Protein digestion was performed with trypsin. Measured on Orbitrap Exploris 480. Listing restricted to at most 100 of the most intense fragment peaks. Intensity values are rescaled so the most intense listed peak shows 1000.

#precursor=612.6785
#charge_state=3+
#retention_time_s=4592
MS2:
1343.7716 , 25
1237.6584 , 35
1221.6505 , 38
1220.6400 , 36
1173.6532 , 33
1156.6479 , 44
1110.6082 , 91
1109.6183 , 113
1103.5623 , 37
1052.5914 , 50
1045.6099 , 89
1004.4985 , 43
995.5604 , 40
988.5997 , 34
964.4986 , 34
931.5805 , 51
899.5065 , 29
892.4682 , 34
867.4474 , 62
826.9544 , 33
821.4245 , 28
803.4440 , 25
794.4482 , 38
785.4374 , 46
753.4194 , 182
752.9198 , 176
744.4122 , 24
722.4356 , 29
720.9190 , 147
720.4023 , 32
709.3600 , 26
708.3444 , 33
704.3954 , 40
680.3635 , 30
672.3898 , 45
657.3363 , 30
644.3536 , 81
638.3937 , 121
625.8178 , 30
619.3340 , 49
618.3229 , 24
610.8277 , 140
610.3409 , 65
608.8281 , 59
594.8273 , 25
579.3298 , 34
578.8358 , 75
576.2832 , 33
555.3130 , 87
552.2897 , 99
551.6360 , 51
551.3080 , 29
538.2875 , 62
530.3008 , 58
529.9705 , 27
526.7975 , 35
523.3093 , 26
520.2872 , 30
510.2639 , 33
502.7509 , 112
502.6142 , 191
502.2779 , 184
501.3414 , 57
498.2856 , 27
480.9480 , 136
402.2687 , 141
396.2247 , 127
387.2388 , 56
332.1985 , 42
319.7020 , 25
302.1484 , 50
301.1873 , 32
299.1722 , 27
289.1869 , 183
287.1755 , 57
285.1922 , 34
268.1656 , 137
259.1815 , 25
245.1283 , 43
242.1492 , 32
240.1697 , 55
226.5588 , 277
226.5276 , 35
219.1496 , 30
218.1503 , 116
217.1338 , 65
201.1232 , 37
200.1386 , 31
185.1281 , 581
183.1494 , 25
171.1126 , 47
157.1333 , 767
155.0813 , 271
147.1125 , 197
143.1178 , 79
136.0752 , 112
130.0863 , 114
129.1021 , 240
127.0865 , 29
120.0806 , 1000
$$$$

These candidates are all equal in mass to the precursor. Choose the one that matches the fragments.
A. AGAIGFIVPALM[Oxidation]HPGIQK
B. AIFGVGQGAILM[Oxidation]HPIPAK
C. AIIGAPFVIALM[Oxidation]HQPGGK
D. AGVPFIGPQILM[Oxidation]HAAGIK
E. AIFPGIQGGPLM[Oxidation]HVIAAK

Option: E; peptide: AIFPGIQGGPLM[Oxidation]HVIAAK.

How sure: firm, 99%
Explained peaks: F immonium 120.0806 | internal-PG-CO 127.0865 | y1-H2O 129.1021 | y1-NH3 130.0863 | internal-GI-CO 143.1178 | y1 147.1125 | internal-PG 155.0813 | a2 157.1333 | internal-GI 171.1126 | b2 185.1281 | y2-H2O 200.1386 | y2-NH3 201.1232 | internal-FP-CO 217.1338 | y2 218.1503 | internal-IQ 242.1492 | internal-FP 245.1283 | internal-PGI 268.1656 | y3 289.1869 | internal-GIQ 299.1722 | internal-FPG 302.1484 | y6 2+ 319.7020 | b3 332.1985 | internal-PGIQ 396.2247 | y4 402.2687 | y9 2+ 498.2856 | y5 501.3414 | y15 3+ 502.2779 | y15 3+ 13C 502.6142 | internal-PGIQGG 510.2639 | y11-CH4SO 2+ 523.3093 | y10 2+ 526.7975 | y16 3+ 551.3080 | y11 2+ 555.3130 | y12-NH3 2+ 610.8277 | y12 2+ 619.3340 | y6 638.3937 | y14-CH4SO 2+ 672.3898 | y14 2+ 704.3954 | b14-NH3 2+ 709.3600 | y15-CH4SO 2+ 720.9190 | y15-NH3 2+ 744.4122 | y15 2+ 752.9198 | y15 2+ 13C 753.4194 | y7 785.4374 | y9 995.5604 | y11-CH4SO 1045.6099 | y10 1052.5914 | y11 1109.6183 | y12-NH3 1220.6400 | y12-NH3 13C 1221.6505 | y12 1237.6584 | y14-CH4SO 1343.7716